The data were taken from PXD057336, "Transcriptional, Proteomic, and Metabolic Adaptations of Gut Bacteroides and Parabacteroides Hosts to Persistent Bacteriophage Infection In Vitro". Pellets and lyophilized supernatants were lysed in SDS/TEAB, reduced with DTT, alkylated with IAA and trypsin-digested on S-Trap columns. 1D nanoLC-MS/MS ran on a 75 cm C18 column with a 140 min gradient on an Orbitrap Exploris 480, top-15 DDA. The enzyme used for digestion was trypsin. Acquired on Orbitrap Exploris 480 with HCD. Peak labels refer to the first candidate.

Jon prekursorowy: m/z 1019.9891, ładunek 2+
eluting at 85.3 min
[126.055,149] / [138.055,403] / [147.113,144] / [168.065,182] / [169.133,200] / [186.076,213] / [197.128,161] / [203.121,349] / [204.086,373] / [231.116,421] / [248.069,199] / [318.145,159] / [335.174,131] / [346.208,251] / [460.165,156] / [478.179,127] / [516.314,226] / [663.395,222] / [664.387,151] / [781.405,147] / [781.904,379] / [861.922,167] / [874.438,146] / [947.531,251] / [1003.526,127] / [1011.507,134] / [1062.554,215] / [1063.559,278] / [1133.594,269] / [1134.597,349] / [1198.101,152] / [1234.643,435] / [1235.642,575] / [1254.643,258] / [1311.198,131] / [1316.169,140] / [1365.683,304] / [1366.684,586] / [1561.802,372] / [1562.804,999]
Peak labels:
  147.113 y1+ +K
  346.208 y3+ +AQ
  516.314 y5+ +GL
  947.531 y9+
  1062.554 y10+ +D
  1133.594 y11+ +A
  1234.643 y12+ +T
  1365.683 y13+ +M
  1561.802 y15+ +PV
  781.405 y15++
  231.116 b2+ +MV
  318.145 b3+ +S
  478.179 b4+ +C[Carbamidomethyl]
  460.165 b4-H2O+
  203.121 a2+
  1063.559 y10+ iso1
  1134.597 y11+ iso1
  1235.642 y12+ iso1
First choice: MVSC[Carbamidomethyl]PVMTADGQVFGLAQK
Assignment confidence: 0.99
PTMs: carbamidomethylation on C4
Chemical formula: C87H143N23O27S3
Theoretical neutral mass: 2037.9686 Da
Explained intensity: 47%
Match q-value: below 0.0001
Order not shown by the fragments: M1-V2, P5-V6, G11-F14, G15-L16, A17-Q18